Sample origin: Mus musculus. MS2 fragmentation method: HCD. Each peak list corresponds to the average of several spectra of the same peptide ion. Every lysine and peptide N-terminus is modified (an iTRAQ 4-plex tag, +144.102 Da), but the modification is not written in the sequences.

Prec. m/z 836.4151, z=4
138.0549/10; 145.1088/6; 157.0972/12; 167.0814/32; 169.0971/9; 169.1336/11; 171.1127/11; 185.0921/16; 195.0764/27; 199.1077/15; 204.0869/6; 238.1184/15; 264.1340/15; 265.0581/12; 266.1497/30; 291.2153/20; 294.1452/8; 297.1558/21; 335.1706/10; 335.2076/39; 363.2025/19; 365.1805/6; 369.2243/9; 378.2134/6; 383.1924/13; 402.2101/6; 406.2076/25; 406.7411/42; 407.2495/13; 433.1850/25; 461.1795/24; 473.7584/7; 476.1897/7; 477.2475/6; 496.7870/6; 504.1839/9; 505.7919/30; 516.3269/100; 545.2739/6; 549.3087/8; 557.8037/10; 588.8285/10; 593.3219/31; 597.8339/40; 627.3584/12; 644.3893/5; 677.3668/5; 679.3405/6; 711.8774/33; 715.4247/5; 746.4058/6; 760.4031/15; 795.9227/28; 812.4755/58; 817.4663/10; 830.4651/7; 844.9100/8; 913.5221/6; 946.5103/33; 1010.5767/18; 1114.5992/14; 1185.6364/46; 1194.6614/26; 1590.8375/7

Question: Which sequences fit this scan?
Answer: AAEEKEPAAPAS(ph)PAPS(ph)PVPSPTPAQPQK
Match probability: 98%
Lower-ranked matches: none found

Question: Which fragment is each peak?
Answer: 145.11 -> intact tag, 157.10 -> int PS-CO, 167.08 -> int PS-H2O, 169.10 -> int PA, 171.11 -> int PT-CO, 185.09 -> int PS, 199.11 -> int PT, 265.06 -> int S(ph)P, 266.15 -> int PAP, 291.22 -> y1, 297.16 -> int PAQ, 383.19 -> int PSPT, 406.74 -> y6++, 407.25 -> y6++ 13C, 461.18 -> int PS(ph)PV, 473.76 -> b6++, 496.79 -> y8-H2O++, 504.18 -> int PAS(ph)PA, 505.79 -> y8++, 516.33 -> y3, 545.27 -> b4, 549.31 -> y9++, 557.80 -> b8++, 588.83 -> y10-H2O++, 593.32 -> b9++, 597.83 -> y10++, 627.36 -> y4-NH3, 644.39 -> y4, 677.37 -> b11++, 711.88 -> b12-H3PO4++, 715.42 -> y5, 760.40 -> b13-H3PO4++, 795.92 -> b14-H3PO4++, 812.48 -> y6, 817.47 -> b5, 844.91 -> b14++, 913.52 -> y7, 946.51 -> b6, 1010.58 -> y8, 1114.60 -> b8, 1185.64 -> b9, 1194.66 -> y10, 1590.84 -> b14-H3PO4

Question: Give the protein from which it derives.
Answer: MAP7 domain-containing protein 1 (Map7d1, A2AJI0), residues 533 to 560.

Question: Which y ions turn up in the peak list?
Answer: y1, y3, y4, y5, y6, y7, y8, y9 and y10.